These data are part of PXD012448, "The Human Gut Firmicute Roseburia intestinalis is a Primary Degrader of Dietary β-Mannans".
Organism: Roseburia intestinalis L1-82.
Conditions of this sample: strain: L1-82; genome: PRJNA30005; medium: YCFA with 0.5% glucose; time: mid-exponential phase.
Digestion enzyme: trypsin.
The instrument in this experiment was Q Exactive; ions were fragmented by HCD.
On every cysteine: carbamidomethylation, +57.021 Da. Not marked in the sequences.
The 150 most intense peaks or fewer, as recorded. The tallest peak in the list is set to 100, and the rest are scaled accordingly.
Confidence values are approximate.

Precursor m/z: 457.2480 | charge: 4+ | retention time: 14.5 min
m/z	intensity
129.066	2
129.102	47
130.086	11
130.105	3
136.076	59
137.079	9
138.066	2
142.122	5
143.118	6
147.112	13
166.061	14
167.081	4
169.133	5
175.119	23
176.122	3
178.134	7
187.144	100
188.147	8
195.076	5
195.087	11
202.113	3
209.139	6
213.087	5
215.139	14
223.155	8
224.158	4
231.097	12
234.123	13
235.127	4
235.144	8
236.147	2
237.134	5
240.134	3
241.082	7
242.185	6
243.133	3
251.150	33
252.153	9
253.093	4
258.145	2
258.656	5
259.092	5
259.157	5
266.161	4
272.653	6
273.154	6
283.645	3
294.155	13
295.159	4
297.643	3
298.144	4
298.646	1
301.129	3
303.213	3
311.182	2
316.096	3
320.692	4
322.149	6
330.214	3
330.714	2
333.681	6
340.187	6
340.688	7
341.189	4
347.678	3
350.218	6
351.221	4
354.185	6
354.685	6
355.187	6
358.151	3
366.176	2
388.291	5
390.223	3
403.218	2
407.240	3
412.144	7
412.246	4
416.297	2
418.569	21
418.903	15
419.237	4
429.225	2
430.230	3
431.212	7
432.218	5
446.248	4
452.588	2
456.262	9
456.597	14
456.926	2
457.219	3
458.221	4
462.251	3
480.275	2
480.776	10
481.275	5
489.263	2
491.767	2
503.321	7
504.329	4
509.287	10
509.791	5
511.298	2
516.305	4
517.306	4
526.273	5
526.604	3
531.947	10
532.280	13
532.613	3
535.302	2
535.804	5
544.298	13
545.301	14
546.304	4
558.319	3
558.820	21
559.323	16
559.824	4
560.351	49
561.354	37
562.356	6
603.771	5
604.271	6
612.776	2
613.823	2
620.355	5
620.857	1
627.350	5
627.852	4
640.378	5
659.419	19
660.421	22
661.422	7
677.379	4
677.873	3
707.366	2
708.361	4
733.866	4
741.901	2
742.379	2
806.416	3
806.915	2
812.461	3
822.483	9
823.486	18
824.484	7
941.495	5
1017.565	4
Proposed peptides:
  TIEENGLKETAHDLKK | 99%
PTMs: none
Molecular formula: C78H132N22O28
Mass error: +2.6 ppm
Explained intensity: 21%
Bond coverage: 11 of 15
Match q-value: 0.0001
Taxon: Roseburia intestinalis
Residues whose order the peaks leave open: T1-I2, G6-L7, T10-A11, L14-K15
Fragment matches: y1 +K 147.112 | y3 +LK 388.291 | y4 +D 503.321 | y5 +H 640.378 | y5²⁺ 320.692 | y7 +TA 812.461 | y8 +E 941.495 | y9²⁺ +K 535.302 | y11²⁺ +GL 620.355 | y12²⁺ +N 677.379 | y13²⁺ +E 741.901 | y14²⁺ +E 806.416 | b2 +TI 215.139 | y1-H2O 129.102 | y1-NH3 130.086 | y8-H2O²⁺ 462.251 | a2 187.144 | y1-H2O iso1 130.105 | a2 iso1 188.147 | y4 iso1 504.329 | y11²⁺ iso1 620.857 | y14²⁺ iso1 806.915
Looks chimeric with: LHVGHYVGSLKR/3 at m/z 455.93, with y1 175.119 | b2 251.150 | y2 303.213 | b3 350.218 | b4 407.240 | y3 416.297 | b5 544.298 | y5 560.351 | y6 659.419 | b6 707.366 | y7 822.483